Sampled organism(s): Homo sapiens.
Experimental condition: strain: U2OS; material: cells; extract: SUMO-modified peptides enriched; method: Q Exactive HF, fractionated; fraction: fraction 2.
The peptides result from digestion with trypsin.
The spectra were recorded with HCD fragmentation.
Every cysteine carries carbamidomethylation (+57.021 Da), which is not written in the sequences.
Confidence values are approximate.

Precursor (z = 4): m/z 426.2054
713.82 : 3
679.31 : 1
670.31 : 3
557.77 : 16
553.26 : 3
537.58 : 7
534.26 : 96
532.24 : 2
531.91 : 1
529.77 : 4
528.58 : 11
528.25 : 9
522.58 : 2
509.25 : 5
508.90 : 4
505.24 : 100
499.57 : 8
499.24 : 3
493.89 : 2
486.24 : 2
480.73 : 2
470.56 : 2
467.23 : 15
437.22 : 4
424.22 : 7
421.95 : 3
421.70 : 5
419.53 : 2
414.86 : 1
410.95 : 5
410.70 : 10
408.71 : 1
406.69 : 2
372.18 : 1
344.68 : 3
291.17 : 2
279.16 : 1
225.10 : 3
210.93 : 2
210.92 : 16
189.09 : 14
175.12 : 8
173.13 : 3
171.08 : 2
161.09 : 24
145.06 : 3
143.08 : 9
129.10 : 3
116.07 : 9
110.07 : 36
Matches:
1) TSNERPGSGQGQGRDR, firm
Mods: none
Formula: C64H108N28O27
Theoretical neutral mass: 1700.7939 Da
Precursor error: -0.8 ppm
Intensity explained: 65%
Cleavages seen: 11 of 15
Source protein: Smad nuclear-interacting protein 1 (SNIP1, Q8TAD8)
Protein positions: 152-167
Organism: Homo sapiens
Neutral mass: 1700.792 Da
Residues the ladder does not order: G11-D15
Assignments: 145.06: GS internal, 161.09: a2, 171.08: b2-H2O, 175.12: y1, 189.09: b2, 344.68: y6^2, 372.18: y11^3, 408.71: y7^2, 421.70: prec-H2O^4, 421.95: prec-NH3^4, 424.22: y12^3, 437.22: y8^2, 467.23: y13^3, 480.73: y9^2, 486.24: y4-NH3, 505.24: y14^3, 509.25: y10^2, 534.26: y15^3, 557.77: y11^2